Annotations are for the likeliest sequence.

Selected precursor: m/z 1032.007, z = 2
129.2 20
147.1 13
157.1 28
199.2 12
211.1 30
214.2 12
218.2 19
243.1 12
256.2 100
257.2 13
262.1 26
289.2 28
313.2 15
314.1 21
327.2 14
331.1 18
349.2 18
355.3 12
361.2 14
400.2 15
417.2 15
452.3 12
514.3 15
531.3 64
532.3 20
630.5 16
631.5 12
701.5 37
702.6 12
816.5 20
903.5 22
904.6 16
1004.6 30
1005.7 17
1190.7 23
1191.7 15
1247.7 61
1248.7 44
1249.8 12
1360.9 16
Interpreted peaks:
b3: 256.2
y5: 531.3
y13: 1247.7
y13+i: 1248.7
y7: 701.5
y10: 1004.6
b2: 157.1
y3: 289.2
y12: 1190.7
y9: 903.5
y5+i: 532.3
a2 or y1-H2O: 129.2
y8 or b8: 816.5
y2: 218.2
y10+i: 1005.7
y6: 630.5
y14: 1360.9
y9+i: 904.6
y12+i: 1191.7
y5-NH3: 514.3
y4: 417.2
y1: 147.1
b4: 355.3
y7+i: 702.6
b5-NH3: 452.3
Rank 1: GVVVNM(+15.99)SLGGETSDAVNQAAK
Reliability: 99%
Modifications: oxidation on M6
Elemental formula: C84H143N25O33S
Calculated mass: 2062.0001 Da
Bond coverage: 15 of 20
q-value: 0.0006
Neutral mass: 2061.999 Da

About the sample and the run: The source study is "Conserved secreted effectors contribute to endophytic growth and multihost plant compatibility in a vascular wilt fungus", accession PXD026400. The analysed material came from Fusarium oxysporum f. sp. lycopersici 4287. The sample: strain: 4287; extract: secreted proteins, 3 kDa cutoff concentrate, in-gel trypsin digest. Peptides were produced with trypsin as the protease. Instrument used: LTQ Orbitrap Elite. Fragment tolerance: 0.5 m/z.